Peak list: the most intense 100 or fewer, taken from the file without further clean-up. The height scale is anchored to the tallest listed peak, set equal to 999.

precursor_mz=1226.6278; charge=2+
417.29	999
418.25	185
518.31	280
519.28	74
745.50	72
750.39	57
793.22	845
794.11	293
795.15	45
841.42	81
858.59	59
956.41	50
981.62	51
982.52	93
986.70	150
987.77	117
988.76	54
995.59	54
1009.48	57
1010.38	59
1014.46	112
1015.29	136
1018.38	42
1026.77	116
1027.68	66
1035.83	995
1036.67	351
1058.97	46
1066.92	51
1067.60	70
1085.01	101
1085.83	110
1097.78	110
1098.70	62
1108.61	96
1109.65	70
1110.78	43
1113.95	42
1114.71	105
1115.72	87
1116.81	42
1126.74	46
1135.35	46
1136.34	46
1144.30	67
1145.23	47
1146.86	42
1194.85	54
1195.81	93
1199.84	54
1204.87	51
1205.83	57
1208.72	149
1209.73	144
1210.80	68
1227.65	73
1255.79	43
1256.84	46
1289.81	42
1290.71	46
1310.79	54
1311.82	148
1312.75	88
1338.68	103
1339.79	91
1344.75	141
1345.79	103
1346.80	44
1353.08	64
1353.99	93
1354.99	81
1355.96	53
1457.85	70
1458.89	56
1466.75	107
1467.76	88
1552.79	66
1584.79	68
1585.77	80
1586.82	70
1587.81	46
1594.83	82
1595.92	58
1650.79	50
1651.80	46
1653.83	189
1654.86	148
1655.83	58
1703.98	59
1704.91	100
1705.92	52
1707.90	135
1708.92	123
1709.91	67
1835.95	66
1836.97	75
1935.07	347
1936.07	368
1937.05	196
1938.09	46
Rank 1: VALVPQEEELDDQKIQVTPPGF (0.99)
Elemental formula: C110H174N26O37
Calculated mass: 2451.2533 Da
Share of listed intensity explained: 48%
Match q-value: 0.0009
Taxon: Homo sapiens
Observed mass: 2451.241 Da
Stretches of unproven order: V1-L3, P5-E9, P19-F22
Peak labels:
ion	m/z
y4	417.29
y4 isotope	418.25
y5	518.31
y5 isotope	519.28
y7	745.50
y8-NH3	841.42
y9	986.70
y9 isotope	987.77
b9	995.59
y18-H2O++	1026.77
y18++	1035.83
y19++	1085.01
b10	1108.61
b10 isotope	1109.65
y10	1114.71
y10 isotope	1115.72
a12	1310.79
b12	1338.68
b12 isotope	1339.79
y12	1344.75
y12 isotope	1345.79
y13	1457.85
y13 isotope	1458.89
b13	1466.75
b13 isotope	1467.76
b14	1594.83
b14 isotope	1595.92
b15	1707.90
b15 isotope	1708.92
b16	1835.95
b16 isotope	1836.97
b17	1935.07
b17 isotope	1936.07

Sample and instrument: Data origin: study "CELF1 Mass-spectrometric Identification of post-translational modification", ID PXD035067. Organism: Homo sapiens. Sample details: strain: MCF-10A; material: cells, GFP-CELF1 immunoprecipitate gel band; genotype: overexpression of GFP-tagged wild-type CELF1; extract: chymotrypsin digest. The proteins underwent chymotrypsin digestion. Data were collected with CID fragmentation on Orbitrap Fusion Lumos. Expect fragment mass errors of up to 0.5 m/z.